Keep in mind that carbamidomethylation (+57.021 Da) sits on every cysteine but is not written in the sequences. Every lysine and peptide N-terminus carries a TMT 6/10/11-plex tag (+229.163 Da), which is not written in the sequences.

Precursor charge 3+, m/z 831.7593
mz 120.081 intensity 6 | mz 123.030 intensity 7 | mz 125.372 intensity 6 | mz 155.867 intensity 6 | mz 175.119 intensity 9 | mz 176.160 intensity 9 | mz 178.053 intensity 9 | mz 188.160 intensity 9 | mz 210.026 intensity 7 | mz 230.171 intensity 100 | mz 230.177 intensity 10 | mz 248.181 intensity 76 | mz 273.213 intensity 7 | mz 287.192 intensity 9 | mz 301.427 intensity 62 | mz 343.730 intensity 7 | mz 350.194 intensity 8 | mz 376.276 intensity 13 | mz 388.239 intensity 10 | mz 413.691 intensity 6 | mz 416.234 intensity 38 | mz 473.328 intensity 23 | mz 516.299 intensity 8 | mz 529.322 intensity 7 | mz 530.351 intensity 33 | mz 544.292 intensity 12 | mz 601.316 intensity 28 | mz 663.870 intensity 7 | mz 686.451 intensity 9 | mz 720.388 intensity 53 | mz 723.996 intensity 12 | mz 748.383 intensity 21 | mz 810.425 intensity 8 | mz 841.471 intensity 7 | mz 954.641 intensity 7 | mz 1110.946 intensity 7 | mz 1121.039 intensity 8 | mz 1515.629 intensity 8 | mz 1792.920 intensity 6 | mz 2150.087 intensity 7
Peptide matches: {"GEQGFM[Oxidation]GNTGPSGAVGDRGPK": "99%"}
Mods: oxidation on M6; Mass error: +3.1 ppm; Share of listed intensity explained: 57%; Backbone bonds with an ion: 10 of 20; Source protein: Collagen alpha-2(IV) chain (Col4a2, P08122); Organism: Mus musculus; Precursor neutral mass: 2492.256 Da
Marked peaks: 120.081 is imm(F) | 230.171 is cleaved tag | 287.192 is b1 | 343.730 is y4++ | 376.276 is y1 | 388.239 is a2 | 416.234 is b2 | 473.328 is y2 | 516.299 is a3 | 530.351 is y3 | 544.292 is b3 | 601.316 is b4 | 663.870 is y12++ | 686.451 is y4 | 720.388 is a5 | 748.383 is b5 | 810.425 is p-CH4SO+++ | 841.471 is y6-NH3

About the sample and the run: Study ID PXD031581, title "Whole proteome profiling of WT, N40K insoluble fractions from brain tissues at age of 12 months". The sample was obtained from Mus musculus. Sample details: run type: fraction series; material: hippocampus; time: 12 months of age; extract: RIPA-insoluble fraction (8 M urea, 2% SDS); tmt mix: wild type and N40K transgenic; fraction: 34. Protein digestion was performed with trypsin. Setup: Q Exactive HF, HCD.